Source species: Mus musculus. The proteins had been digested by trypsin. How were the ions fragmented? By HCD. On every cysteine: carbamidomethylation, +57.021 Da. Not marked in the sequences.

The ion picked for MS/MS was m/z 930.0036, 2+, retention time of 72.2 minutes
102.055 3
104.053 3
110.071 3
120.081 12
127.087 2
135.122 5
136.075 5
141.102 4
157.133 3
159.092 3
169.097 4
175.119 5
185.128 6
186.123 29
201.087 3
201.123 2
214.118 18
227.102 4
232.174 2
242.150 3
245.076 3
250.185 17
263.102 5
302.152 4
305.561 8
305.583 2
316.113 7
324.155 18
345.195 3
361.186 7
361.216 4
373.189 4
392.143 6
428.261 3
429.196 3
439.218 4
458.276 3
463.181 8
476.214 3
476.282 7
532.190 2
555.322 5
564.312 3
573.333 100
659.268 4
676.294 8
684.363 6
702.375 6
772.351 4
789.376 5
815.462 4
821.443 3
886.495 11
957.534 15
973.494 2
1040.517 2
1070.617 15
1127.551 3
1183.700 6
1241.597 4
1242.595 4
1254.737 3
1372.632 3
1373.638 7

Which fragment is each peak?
[(250.185, "y2"), (476.282, "y4"), (573.333, "y5"), (702.375, "y6"), (815.462, "y7"), (886.495, "y8"), (957.534, "y9"), (1070.617, "y10"), (1183.700, "y11"), (1254.737, "y12"), (214.118, "b2"), (361.186, "b3"), (476.214, "b4"), (676.294, "b6"), (789.376, "b7"), (973.494, "b9"), (135.122, "y1-H2O"), (232.174, "y2-H2O"), (361.216, "y3-H2O"), (555.322, "y5-H2O"), (684.363, "y6-H2O"), (659.268, "b6-NH3"), (772.351, "b7-NH3"), (186.123, "a2"), (157.133, "int AI-CO"), (185.128, "int AI"), (201.087, "int EA"), (227.102, "int EP"), (245.076, "int DE"), (263.102, "int FD"), (316.113, "int DEA"), (324.155, "int EPP"), (392.143, "int FDE"), (429.196, "int DEAI"), (463.181, "int FDEA"), (102.055, "Imm-E"), (120.081, "Imm-F")]

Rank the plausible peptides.
NVFDEAILAALEPPEPK[Label:13C(6)] [0.99]

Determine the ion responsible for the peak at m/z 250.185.
Peak at m/z 250.185, assigned y2: the last 2 residues (PK), charge 1+.

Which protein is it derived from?
Cell division control protein 42 homolog (Cdc42, P60766), residues 167 to 183.